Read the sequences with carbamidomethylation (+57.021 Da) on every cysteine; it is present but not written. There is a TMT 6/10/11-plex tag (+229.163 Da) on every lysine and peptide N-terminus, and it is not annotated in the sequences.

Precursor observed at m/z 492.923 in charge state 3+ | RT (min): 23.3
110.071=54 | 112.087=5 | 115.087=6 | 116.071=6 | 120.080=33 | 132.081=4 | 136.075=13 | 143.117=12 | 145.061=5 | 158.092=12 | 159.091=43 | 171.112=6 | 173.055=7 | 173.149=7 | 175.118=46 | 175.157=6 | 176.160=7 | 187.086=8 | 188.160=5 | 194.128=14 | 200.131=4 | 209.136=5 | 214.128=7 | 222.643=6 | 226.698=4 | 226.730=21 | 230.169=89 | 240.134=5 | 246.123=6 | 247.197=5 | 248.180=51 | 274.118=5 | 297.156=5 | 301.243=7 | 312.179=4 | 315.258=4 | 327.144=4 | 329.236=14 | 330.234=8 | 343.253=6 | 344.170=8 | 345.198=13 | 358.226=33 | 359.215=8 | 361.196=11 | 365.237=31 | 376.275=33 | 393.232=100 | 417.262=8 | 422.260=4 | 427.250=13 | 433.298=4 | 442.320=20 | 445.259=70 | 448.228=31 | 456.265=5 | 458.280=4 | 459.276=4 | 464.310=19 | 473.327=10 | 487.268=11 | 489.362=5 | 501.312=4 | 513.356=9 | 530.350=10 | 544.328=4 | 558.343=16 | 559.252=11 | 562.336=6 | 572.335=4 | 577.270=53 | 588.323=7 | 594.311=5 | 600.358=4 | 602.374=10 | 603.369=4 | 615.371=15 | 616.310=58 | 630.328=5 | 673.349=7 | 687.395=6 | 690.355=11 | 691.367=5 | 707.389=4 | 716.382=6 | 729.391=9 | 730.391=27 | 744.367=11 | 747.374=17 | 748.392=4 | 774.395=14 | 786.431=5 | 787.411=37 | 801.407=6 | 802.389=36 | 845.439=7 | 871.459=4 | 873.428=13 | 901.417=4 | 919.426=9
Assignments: 112.087 Imm-R-NH3 | 158.092 y1-NH3 | 159.091 Imm-W | 175.118 y1 | 230.169 cleaved tag | 330.234 a1 | 344.170 y2-NH3 | 358.226 b1 | 361.196 y2 | 417.262 a2 | 427.250 b2-H2O | 445.259 b2 | 448.228 y3 | 530.350 a3 | 558.343 b3 | 559.252 y4-H2O | 577.270 y4 | 615.371 b4 | 690.355 y5 | 691.367 y5 M+1 | 730.391 b5 | 747.374 y6 | 787.411 b6 | 901.417 y8-H2O | 919.426 y8
Peptide: QSLGDGLESWR
Probability correct: 0.99
Runners-up: -
Monoisotopic mass: 1475.7571 Da
Intensity explained: 40%
Residues whose order the peaks leave open: none

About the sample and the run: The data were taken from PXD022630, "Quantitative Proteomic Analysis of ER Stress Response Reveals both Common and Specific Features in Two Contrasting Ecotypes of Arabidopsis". Sample: Arabidopsis thaliana. Recorded for this sample: material: whole seedlings. Digestion of the proteins employed trypsin. Instrument used: Q Exactive. Fragmentation used: HCD.